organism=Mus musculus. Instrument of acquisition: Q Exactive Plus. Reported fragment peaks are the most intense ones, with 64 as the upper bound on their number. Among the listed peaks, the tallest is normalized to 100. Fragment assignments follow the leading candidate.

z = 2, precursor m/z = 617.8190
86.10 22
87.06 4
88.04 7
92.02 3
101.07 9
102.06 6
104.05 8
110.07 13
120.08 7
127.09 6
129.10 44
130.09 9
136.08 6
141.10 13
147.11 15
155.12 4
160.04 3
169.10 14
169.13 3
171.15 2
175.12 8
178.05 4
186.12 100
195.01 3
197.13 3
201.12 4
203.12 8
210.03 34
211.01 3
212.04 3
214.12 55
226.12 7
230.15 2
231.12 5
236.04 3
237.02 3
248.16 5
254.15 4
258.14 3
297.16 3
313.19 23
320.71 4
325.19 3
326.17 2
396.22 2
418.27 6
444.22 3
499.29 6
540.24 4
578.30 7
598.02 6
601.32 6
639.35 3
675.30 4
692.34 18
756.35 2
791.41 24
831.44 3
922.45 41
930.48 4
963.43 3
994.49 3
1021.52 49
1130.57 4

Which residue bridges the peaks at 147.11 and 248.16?
Subtraction gives 101.05, which matches the residue mass of threonine (T) (101.05).

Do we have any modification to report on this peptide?
Yes, report carbamidomethylation on C7.

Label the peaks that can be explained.
  86.10 immonium L/I
  87.06 a1
  104.05 immonium M
  129.10 y1-H2O
  130.09 y1-NH3
  147.11 y1
  186.12 a2
  203.12 int. VM-CO
  214.12 b2
  230.15 y2-H2O
  231.12 int. VM
  248.16 y2
  313.19 b3
  418.27 y4
  444.22 b4
  578.30 y5
  692.34 y6
  791.41 y7
  922.45 y8
  1021.52 y9

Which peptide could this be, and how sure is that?
NVVMVNC(+57.02)GLTK (99%)

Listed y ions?
y1, y2, y4, y5, y6, y7, y8 and y9.

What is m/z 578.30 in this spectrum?
The ion y5 accounts for m/z 578.30: the last 5 residues (CGLTK), charge 1+.

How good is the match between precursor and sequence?
The error is +2.0 ppm relative to the theoretical m/z of 617.8178.